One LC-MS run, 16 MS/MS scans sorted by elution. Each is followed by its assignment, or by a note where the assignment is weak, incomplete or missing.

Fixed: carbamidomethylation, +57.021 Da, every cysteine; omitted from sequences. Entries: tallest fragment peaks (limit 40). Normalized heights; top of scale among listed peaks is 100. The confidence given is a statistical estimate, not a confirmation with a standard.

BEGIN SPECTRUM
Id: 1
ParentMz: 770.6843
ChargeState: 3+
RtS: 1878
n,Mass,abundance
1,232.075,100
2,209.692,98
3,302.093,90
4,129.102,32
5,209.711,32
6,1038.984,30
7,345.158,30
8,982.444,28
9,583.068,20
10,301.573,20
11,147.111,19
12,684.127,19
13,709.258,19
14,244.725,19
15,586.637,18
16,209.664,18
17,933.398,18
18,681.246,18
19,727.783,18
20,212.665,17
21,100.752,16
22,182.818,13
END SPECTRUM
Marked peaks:
147.111	y1
982.444	y17^2
1038.984	y18^2
232.075	b2
345.158	b3
129.102	y1-H2O
Candidate: ACLVDDRQDTDAEEENKTAK at M+2
Est. probability: 60%

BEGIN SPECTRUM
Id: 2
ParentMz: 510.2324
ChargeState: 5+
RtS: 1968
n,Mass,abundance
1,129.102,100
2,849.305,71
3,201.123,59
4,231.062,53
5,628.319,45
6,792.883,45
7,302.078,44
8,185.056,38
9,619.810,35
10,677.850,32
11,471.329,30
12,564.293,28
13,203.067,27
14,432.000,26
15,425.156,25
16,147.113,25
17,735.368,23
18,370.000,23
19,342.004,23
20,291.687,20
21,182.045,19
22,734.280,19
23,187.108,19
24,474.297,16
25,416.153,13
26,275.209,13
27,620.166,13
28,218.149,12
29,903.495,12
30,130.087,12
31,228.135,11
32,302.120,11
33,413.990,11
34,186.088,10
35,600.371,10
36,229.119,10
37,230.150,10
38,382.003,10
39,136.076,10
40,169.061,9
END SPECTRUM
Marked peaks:
147.113	y1
275.209	y2
471.329	y4
600.371	y5
564.293	y10^2
628.319	y11^2
677.850	y12^2
735.368	y13^2
792.883	y14^2
230.150	b2
734.280	b7
849.305	b8
425.156	b8^2
129.102	y1-H2O
130.087	y1-NH3
291.687	y5-H2O^2
619.810	y11-NH3^2
416.153	b8-H2O^2
201.123	internal-DI-CO
203.067	internal-DD-CO
228.135	internal-VQ
229.119	internal-DI
231.062	internal-DD
Candidate: TKCDGGDDIDDVQSHSTDEPVKK at M+1
Est. probability: 99%
Mods: only the fixed ones

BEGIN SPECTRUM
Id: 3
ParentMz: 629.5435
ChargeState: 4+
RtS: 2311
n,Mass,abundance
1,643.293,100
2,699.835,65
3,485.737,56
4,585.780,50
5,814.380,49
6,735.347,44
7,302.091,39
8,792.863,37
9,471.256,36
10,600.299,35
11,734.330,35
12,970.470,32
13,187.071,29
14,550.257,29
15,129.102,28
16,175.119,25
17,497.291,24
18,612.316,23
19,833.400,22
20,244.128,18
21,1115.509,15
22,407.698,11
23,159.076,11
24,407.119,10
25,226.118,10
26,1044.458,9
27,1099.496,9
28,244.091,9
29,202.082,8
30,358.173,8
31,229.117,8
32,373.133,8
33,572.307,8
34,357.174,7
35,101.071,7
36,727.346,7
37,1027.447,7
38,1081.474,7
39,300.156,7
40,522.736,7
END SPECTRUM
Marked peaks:
175.119	y1
497.291	y4
612.316	y5
727.346	y6
814.380	y7
407.698	y7^2
970.470	y9
485.737	y9^2
1099.496	y10
550.257	y10^2
585.780	y11^2
643.293	y12^2
699.835	y13^2
735.347	y14^2
792.863	y15^2
244.128	b2
358.173	b3
471.256	b4
600.299	b5
1044.458	b9
522.736	b9^2
1115.509	b10
226.118	b2-H2O
1027.447	b9-NH3
572.307	a5
159.076	internal-DA-CO
187.071	internal-DA
202.082	internal-SN
229.117	internal-LD
244.091	internal-QD
300.156	internal-DAL
357.174	internal-NIE
373.133	internal-DAEG
101.071	immonium Q
Candidate: DKNIESNQDALDAEGVSDDGHKR at M+2
Est. probability: 99%
Mods: none

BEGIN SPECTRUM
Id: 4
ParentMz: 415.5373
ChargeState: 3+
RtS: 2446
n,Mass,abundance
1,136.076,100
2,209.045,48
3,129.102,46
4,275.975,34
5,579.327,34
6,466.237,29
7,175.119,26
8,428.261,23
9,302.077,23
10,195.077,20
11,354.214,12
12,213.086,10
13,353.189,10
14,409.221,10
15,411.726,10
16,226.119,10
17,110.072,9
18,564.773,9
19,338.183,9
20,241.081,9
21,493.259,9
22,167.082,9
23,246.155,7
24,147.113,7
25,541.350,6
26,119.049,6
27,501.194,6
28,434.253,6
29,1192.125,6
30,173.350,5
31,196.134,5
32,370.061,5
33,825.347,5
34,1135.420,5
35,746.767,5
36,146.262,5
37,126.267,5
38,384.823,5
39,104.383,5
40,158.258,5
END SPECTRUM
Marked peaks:
175.119	y1
338.183	y2
466.237	y3
579.327	y4
354.214	y5^2
411.726	y6^2
493.259	y7^2
241.081	b2-H2O
136.076	immonium Y
Candidate: EEYDKLQYR at M+1
Est. probability: 99%
Mods: none

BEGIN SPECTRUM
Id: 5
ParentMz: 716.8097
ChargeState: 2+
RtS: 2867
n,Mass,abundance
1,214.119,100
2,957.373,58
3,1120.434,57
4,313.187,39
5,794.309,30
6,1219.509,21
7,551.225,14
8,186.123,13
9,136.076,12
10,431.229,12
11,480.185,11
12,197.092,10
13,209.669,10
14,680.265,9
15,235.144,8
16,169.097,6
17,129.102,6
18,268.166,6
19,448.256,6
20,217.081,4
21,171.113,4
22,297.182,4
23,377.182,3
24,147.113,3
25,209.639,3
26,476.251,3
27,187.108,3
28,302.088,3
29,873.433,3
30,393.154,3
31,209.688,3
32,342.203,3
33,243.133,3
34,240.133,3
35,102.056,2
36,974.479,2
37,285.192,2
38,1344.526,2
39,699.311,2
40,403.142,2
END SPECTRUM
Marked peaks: nothing assigned
Candidate: none found

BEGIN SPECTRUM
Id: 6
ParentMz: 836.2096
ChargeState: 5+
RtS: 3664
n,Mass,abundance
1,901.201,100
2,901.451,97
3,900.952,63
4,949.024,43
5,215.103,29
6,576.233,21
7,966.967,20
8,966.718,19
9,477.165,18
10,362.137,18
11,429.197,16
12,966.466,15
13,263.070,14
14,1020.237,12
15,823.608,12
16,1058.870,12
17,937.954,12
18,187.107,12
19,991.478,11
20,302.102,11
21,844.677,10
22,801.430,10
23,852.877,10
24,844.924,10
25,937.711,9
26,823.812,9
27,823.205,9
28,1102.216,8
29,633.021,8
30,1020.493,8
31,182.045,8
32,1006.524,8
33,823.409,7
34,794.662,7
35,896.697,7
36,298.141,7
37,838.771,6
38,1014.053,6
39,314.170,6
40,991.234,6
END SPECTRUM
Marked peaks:
949.024	y17^2
633.021	y17^3
801.430	y22^3
1058.870	y30^3
215.103	b2
314.170	b3
429.197	b4
576.233	b5
187.107	a2
823.205	prec-CH4SO^5
298.141	internal-PEA
362.137	internal-VDM[Oxidation]
477.165	internal-DVDM[Oxidation]
823.409	prec-CH4SO^5 13C
823.608	prec-CH4SO^5 13C2
823.812	prec-CH4SO^5 13C3
Candidate: VDVDM[Oxidation]PEAEGTGDEGKQPAAHEPESQVTTSVRPVQTLVR at M+1
Est. probability: 60%

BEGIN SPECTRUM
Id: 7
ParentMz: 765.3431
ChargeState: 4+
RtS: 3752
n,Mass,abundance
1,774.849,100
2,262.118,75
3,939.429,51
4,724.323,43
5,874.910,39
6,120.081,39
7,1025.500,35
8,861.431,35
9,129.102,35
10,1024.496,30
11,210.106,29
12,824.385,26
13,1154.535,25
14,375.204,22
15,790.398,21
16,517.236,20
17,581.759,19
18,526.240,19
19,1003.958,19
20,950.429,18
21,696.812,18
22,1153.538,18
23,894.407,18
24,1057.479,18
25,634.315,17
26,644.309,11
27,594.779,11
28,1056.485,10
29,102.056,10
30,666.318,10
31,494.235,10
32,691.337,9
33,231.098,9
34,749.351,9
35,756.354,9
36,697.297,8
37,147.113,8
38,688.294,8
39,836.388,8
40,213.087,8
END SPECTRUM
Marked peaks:
594.779	y9^2
644.309	y10^2
724.323	y11^2
774.849	y12^2
824.385	y13^2
874.910	y14^2
939.429	y15^2
1003.958	y16^2
749.351	b6
836.388	b7
950.429	b8
526.240	b9^2
120.081	b2-H2O^2
517.236	b9-H2O^2
581.759	b10-H2O^2
696.812	b12-H2O^2
697.297	b12-NH3^2
213.087	internal-PD
231.098	internal-TE
102.056	immonium E
Candidate: KQTFDESNTEETVTCVLPDREECNR at M+1
Est. probability: 90%
Mods: only the fixed ones

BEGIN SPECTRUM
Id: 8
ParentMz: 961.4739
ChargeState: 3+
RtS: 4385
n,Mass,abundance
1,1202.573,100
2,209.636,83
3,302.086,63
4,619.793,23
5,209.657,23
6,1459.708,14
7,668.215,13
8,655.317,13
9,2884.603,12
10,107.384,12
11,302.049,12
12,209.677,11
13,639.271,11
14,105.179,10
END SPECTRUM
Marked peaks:
1202.573	y10
1459.708	y13
619.793	b12^2
655.317	b13^2
Candidate: ELAM[Oxidation]EHANLAAAAIGSLPETDNEDVKR at M+1
Est. probability: 60%

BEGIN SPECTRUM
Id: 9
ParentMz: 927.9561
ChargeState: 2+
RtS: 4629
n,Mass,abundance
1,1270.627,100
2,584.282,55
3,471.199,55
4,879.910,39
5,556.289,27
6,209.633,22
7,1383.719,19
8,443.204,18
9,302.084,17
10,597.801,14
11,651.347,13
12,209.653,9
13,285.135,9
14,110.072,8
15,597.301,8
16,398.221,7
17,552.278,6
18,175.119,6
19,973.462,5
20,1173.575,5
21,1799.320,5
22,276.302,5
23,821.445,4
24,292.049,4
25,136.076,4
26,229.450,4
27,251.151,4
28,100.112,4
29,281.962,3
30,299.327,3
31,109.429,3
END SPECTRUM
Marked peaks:
175.119	y1
973.462	y9
1173.575	y11
1270.627	y12
1383.719	y13
471.199	b4
584.282	b5
443.204	y8-NH3^2
556.289	a5
251.151	internal-HL
285.135	internal-FH
398.221	internal-FHL
110.072	immonium H
Candidate: ADFHLPSIAAEEATPER at M+1
Est. probability: 90%
Mods: none

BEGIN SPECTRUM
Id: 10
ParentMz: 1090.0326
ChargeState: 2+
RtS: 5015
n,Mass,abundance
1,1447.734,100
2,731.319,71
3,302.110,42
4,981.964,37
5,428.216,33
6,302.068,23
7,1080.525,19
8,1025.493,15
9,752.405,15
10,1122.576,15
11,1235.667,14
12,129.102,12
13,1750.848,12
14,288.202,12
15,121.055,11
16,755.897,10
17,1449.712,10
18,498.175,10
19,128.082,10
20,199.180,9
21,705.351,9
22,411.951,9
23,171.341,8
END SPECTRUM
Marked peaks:
288.202	y2
752.405	y6
1122.576	y9
1235.667	y10
1447.734	y12
1750.848	y15
981.964	y17^2
1025.493	y18^2
428.216	b4
731.319	b7
1080.525	prec-H2O^2
Candidate: KSPDSSEPDIQELSFTELR at M+1
Est. probability: 90%
Mods: none
Protein match: L-galactono-1,4-lactone dehydrogenase, mitochondrial (GLDH, Q9SU56)

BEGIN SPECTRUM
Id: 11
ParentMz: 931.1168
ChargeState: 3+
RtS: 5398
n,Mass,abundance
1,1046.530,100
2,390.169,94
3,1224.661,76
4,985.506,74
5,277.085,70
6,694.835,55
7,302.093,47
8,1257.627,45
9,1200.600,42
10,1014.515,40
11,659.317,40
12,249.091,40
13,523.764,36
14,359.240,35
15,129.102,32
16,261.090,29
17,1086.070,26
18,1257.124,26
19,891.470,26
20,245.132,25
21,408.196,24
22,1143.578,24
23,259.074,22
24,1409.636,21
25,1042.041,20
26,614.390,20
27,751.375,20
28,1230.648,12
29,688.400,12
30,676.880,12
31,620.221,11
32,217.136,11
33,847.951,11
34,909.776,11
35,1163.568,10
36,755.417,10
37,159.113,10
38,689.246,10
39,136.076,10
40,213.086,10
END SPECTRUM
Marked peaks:
359.240	y3
688.400	y6
1014.515	y9
1224.661	y11
676.880	y12^2
847.951	y16^2
891.470	y17^2
985.506	y19^2
1042.041	y20^2
1200.600	y23^2
1257.124	y24^2
277.085	b2
390.169	b3
620.221	b5
213.086	b2-CH4SO
259.074	b2-H2O
689.246	b6-H2O
249.091	a2
1257.627	y24^2 13C
Candidate: M[Oxidation]EIDDSIGMSGEGVKPLPNDITDALR at M+2
Est. probability: 90%
Mods: oxidation on M1

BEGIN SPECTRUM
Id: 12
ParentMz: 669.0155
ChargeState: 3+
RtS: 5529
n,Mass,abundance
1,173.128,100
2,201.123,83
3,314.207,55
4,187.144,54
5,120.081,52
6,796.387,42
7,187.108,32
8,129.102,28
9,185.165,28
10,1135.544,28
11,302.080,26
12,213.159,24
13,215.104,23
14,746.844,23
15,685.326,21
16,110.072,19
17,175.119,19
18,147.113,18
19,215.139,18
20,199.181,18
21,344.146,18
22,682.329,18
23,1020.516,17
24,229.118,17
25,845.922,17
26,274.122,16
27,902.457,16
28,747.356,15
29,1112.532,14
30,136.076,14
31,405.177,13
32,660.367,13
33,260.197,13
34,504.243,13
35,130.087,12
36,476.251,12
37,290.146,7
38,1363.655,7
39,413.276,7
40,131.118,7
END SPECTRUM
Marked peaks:
175.119	y1
290.146	y2
660.367	y5
1020.516	y8
1135.544	y9
1363.655	y11
682.329	y11^2
796.387	y13^2
845.922	y14^2
902.457	y15^2
201.123	b2
314.207	b3
413.276	b4
173.128	a2
185.165	internal-LV-CO
213.159	internal-LV
229.118	internal-VE
344.146	internal-VED
Candidate: SILVVEDIDCSIELKDR at M+1
Est. probability: 99%
Mods: only the fixed ones

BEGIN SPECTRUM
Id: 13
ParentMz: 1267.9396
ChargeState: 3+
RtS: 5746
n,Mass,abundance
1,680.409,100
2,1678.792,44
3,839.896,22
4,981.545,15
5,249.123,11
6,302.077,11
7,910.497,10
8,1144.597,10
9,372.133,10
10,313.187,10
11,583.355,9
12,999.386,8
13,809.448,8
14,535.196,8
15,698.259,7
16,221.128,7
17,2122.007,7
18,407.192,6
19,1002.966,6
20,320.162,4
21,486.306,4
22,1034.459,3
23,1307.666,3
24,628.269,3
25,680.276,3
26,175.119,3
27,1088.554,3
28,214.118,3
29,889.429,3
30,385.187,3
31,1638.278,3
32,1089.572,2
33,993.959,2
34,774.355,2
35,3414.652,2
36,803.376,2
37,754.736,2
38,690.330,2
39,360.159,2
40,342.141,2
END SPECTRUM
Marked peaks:
175.119	y1
486.306	y4
583.355	y5
680.409	y6
809.448	y7
910.497	y8
981.545	y9
1144.597	y10
1307.666	y11
1678.792	y14
839.896	y14^2
889.429	y15^2
249.123	b2
320.162	b3
407.192	b4
690.330	b6
1034.459	b9
2122.007	b19
1002.966	b18-H2O^2
221.128	a2
372.133	internal-PNC
385.187	internal-PWT
535.196	internal-PNCY
628.269	internal-PWTNE
698.259	internal-PNCYY
Candidate: TFASPWTNEPAKSEVEFTVPNCYYATEPPPLTR at M+2
Est. probability: 99%
Mods: only the fixed ones

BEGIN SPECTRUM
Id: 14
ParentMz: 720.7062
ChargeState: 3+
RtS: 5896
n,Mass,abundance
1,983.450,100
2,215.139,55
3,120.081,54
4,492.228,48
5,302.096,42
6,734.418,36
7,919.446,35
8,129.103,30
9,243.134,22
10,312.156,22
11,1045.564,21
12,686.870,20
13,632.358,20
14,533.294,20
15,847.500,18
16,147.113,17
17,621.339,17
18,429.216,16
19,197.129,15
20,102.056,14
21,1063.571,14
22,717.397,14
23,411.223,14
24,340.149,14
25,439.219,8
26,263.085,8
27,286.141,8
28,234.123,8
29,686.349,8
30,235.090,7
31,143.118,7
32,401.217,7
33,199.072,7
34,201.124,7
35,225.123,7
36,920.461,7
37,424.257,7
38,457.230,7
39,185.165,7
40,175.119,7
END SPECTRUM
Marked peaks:
147.113	y1
983.450	y8
492.228	y8^2
621.339	b5
734.418	b6
847.500	b7
424.257	b7^2
1063.571	b9
129.103	y1-H2O
919.446	y8-CH4SO
717.397	b6-NH3
1045.564	b9-H2O
201.124	internal-SI
215.139	internal-LE-CO
225.123	internal-LE-H2O
243.134	internal-LE
102.056	immonium E
120.081	immonium F
Candidate: QHLEILLESIPTM[Oxidation]FQESK at M+1
Est. probability: 90%
Mods: oxidation on M13

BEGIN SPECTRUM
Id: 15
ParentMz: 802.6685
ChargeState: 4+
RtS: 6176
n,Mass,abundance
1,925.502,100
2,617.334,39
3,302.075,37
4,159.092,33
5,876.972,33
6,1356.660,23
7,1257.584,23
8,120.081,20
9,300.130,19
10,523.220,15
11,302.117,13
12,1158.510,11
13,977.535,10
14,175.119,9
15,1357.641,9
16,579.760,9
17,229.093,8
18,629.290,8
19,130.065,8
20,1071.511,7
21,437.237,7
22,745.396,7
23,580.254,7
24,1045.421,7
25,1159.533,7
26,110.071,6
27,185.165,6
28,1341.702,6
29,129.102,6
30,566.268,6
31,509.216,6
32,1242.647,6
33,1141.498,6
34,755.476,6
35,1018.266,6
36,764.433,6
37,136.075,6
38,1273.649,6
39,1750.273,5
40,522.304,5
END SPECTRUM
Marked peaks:
175.119	y1
522.304	y4
764.433	y6
977.535	y8
1242.647	y10
1341.702	y11
876.972	y16^2
925.502	y17^2
617.334	y17^3
1045.421	b9
523.220	b9^2
1158.510	b10
579.760	b10^2
1257.584	b11
629.290	b11^2
1356.660	b12
1141.498	b10-NH3
110.071	immonium H
120.081	immonium F
136.075	immonium Y
159.092	immonium W
Candidate: WGSNAFHNMLVVPPGSGIVHQVNLEYLAR at M+2
Est. probability: 90%
Mods: none
Protein match: Aconitate hydratase 1 (ACO1, Q42560)

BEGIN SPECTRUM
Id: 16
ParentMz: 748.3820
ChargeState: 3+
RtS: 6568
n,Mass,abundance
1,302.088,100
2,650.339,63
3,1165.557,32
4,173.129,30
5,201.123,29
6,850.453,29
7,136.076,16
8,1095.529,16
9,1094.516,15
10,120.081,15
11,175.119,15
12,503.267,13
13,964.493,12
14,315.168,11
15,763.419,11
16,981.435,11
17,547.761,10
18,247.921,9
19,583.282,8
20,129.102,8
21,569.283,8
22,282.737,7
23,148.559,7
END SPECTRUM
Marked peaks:
175.119	y1
503.267	y4
650.339	y5
763.419	y6
850.453	y7
964.493	y8
981.435	b10
1094.516	b11
547.761	b11^2
1165.557	b12
583.282	b12^2
173.129	internal-SI-CO
201.123	internal-SI
315.168	internal-LNS
120.081	immonium F
Candidate: TGATTHPDEALALNSIFAAWR at M+1
Est. probability: 90%
Mods: none

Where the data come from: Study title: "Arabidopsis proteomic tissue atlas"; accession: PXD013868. The origin of the sample is Arabidopsis thaliana. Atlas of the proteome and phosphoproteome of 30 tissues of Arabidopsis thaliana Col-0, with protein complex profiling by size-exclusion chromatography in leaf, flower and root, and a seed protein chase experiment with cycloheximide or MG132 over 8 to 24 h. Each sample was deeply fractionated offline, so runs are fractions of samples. The sample: strain: Columbia-0; genotype: wild type. The digesting enzyme was trypsin. MS2 spectra: HCD, acquired on Q Exactive HF.